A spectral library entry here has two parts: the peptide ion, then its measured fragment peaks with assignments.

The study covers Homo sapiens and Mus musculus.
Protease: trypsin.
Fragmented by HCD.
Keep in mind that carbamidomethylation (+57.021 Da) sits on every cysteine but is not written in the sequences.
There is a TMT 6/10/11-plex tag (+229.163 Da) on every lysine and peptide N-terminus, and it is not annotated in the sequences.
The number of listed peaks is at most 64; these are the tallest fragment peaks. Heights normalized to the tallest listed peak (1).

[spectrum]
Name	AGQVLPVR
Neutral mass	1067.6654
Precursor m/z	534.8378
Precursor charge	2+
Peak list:
110.071 -> 0.210
112.086 -> 0.044 Imm-R-NH3
115.086 -> 0.043
116.071 -> 0.051
120.080 -> 0.064
136.076 -> 0.059
157.108 -> 0.044 y1-H2O
158.092 -> 0.125 y1-NH3
169.133 -> 0.160 internal-PV-CO
173.150 -> 0.047
175.119 -> 1.000 y1
176.159 -> 0.053
186.087 -> 0.046 internal-GQ
186.153 -> 0.043
188.160 -> 0.104
197.128 -> 0.147 internal-PV
214.156 -> 0.046
230.144 -> 0.040
230.170 -> 0.934 tag ion
248.181 -> 0.209
255.146 -> 0.053
257.161 -> 0.124 y2-NH3
273.213 -> 0.121 a1
285.156 -> 0.063 internal-GQV
288.166 -> 0.047
293.181 -> 0.045
301.208 -> 0.164 b1
301.244 -> 0.046
315.261 -> 0.040
329.240 -> 0.046
335.150 -> 0.123
343.254 -> 0.054
344.214 -> 0.090
354.214 -> 0.394 y3-NH3
358.228 -> 0.080 b2
359.214 -> 0.084
371.240 -> 0.164 y3
375.255 -> 0.040
376.276 -> 0.163
438.269 -> 0.061 internal-QVLP
457.299 -> 0.140
458.297 -> 0.195 a3
467.299 -> 0.101 y4-NH3
484.327 -> 0.062 y4
486.289 -> 0.605 b3
496.280 -> 0.041
525.824 -> 0.041
526.321 -> 0.071
557.362 -> 0.204 a4
571.371 -> 0.069
583.394 -> 0.049 y5
584.380 -> 0.052
585.357 -> 0.715 b4
611.368 -> 0.050
628.388 -> 0.064
670.448 -> 0.081 a5
698.442 -> 0.500 b5
711.443 -> 0.064
768.476 -> 0.139 y7
839.507 -> 0.166
894.543 -> 0.102
895.522 -> 0.043
910.540 -> 0.318
911.542 -> 0.654
Confidence: 0.99

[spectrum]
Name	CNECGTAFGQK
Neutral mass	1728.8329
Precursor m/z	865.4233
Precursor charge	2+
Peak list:
110.071 -> 0.040
132.144 -> 0.052
136.742 -> 0.046
154.017 -> 0.055
175.118 -> 0.080
176.160 -> 0.081
178.298 -> 0.148
181.311 -> 0.055
188.159 -> 0.092
218.803 -> 0.056
230.169 -> 1.000 tag ion
248.180 -> 0.204
301.361 -> 0.058
312.363 -> 0.059
359.968 -> 0.060
362.206 -> 0.228 a1
376.274 -> 0.268 y1
390.200 -> 0.213 b1
445.267 -> 0.063
476.247 -> 0.092 a2
504.242 -> 0.180 b2
561.354 -> 0.241 y3
605.290 -> 0.099 a3
633.282 -> 0.160 b3
708.429 -> 0.148 y4
765.315 -> 0.086 a4
779.463 -> 0.122 y5
793.321 -> 0.102 b4
801.475 -> 0.090
850.330 -> 0.097 b5
923.385 -> 0.082 a6
937.539 -> 0.078 y7
951.382 -> 0.206 b6
1022.425 -> 0.145 b7
1097.555 -> 0.107 y8
1141.473 -> 0.072
1169.496 -> 0.148 b8
1571.708 -> 0.119
1572.720 -> 0.205
1575.722 -> 0.155
Confidence: 0.99

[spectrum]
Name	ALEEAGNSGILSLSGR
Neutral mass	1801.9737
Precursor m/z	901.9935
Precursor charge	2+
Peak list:
110.071 -> 0.036
158.092 -> 0.101 y1-NH3
175.119 -> 0.197 y1
175.156 -> 0.032
176.159 -> 0.050
186.153 -> 0.046
188.159 -> 0.100
201.123 -> 0.063 internal-LS
215.113 -> 0.059 y2-NH3
230.170 -> 1.000 tag ion
232.140 -> 0.066 y2
235.119 -> 0.051
273.212 -> 0.326 a1
296.196 -> 0.043
301.207 -> 0.650 b1
302.146 -> 0.118 y3-NH3
319.172 -> 0.109 y3
358.230 -> 0.042
376.276 -> 0.071
386.296 -> 0.139 a2
414.291 -> 0.293 b2
432.256 -> 0.075 y4
492.253 -> 0.108
501.265 -> 0.060
515.339 -> 0.098 a3
519.287 -> 0.107 y5
520.762 -> 0.070
543.334 -> 0.383 b3
615.356 -> 0.037
632.370 -> 0.093 y6
644.381 -> 0.115 a4
672.376 -> 0.332 b4
743.412 -> 0.160 b5
745.452 -> 0.030 y7
800.435 -> 0.125 b6
802.475 -> 0.102 y8
830.482 -> 0.038
870.444 -> 0.037
883.981 -> 0.030
889.508 -> 0.080 y9
892.990 -> 0.089 p-H2O 2+
914.476 -> 0.111 b7
973.515 -> 0.033 a8
986.528 -> 0.057 y10-NH3
1001.506 -> 0.072 b8
1003.549 -> 0.057 y10
1040.524 -> 0.068 b9-H2O
1058.527 -> 0.309 b9
1060.570 -> 0.150 y11
1131.606 -> 0.243 y12
1143.614 -> 0.039 a10
1171.612 -> 0.134 b10
1242.644 -> 0.057 y13-H2O
1260.649 -> 0.192 y13
1284.698 -> 0.062 b11
1371.693 -> 0.063 y14-H2O
1389.691 -> 0.198 y14
1502.779 -> 0.176 y15
1573.813 -> 0.118
1627.836 -> 0.078
1628.828 -> 0.091
1631.810 -> 0.030
1644.848 -> 0.134
1645.849 -> 0.352
Confidence: 0.99

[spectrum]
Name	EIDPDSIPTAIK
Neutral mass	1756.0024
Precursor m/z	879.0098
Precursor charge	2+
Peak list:
110.071 -> 0.116
120.080 -> 0.040
136.075 -> 0.094
175.119 -> 0.106
181.096 -> 0.040
188.160 -> 0.056
230.065 -> 0.381
230.169 -> 0.634 tag ion
246.155 -> 0.074
248.180 -> 0.109
270.143 -> 0.043 internal-PTA
300.118 -> 0.066 internal-PDS
301.102 -> 0.497
301.243 -> 0.039
331.216 -> 0.110 a1
359.212 -> 0.332 b1
375.195 -> 0.055
376.275 -> 0.508 y1
383.228 -> 0.046 internal-IPTA
404.230 -> 0.048
414.186 -> 0.154
444.301 -> 0.090 a2
472.294 -> 0.150 b2
473.288 -> 0.038
475.347 -> 0.073
489.359 -> 0.117 y2
515.335 -> 0.038
560.395 -> 0.118 y3
587.322 -> 1.000 b3
600.362 -> 0.047
601.357 -> 0.091
622.412 -> 0.081
634.273 -> 0.053
661.439 -> 0.049 y4
673.368 -> 0.088
714.451 -> 0.057
736.427 -> 0.054
758.350 -> 0.058
758.495 -> 0.701 y5
771.335 -> 0.267
799.402 -> 0.236 b5
802.412 -> 0.112
866.393 -> 0.038
868.418 -> 0.089 b6-H2O
871.585 -> 0.050 y6
886.421 -> 0.175
887.445 -> 0.043
953.506 -> 0.041
958.612 -> 0.115 y7
971.526 -> 0.077 a7
981.503 -> 0.084 b7-H2O
985.420 -> 0.042
999.515 -> 0.130 b7
1030.517 -> 0.051
1089.455 -> 0.062
1143.504 -> 0.069
1170.687 -> 0.277 y9
1230.530 -> 0.147
1285.728 -> 0.059 y10
1343.625 -> 0.056
1598.824 -> 0.044
1599.808 -> 0.050
1600.868 -> 0.038
1602.875 -> 0.066
Confidence: 0.99